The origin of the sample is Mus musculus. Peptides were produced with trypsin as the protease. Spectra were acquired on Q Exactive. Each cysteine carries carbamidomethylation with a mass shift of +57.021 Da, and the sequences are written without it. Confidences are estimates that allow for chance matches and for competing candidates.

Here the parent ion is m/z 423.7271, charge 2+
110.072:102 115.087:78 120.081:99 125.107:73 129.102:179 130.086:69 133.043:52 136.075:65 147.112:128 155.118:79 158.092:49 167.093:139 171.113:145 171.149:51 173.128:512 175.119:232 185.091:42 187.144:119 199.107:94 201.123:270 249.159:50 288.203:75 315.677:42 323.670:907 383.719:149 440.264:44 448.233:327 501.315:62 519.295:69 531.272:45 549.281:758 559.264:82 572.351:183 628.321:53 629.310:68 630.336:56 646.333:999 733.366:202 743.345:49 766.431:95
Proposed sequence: LSPTCLR - 0.99
Error: -3.9 ppm
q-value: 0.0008
Observed mass: 845.440 Da
Order not fixed by the main ion series: none
Fragment matches: 175.119 (y1); 288.203 (y2); 448.233 (y3); 549.281 (y4); 646.333 (y5); 323.670 (y5^2); 733.366 (y6); 201.123 (b2); 158.092 (y1-NH3); 531.272 (y4-H2O); 628.321 (y5-H2O); 629.310 (y5-NH3); 173.128 (a2); 171.113 (int PT-CO); 185.091 (int SP); 199.107 (int PT); 133.043 (C(cam) immonium)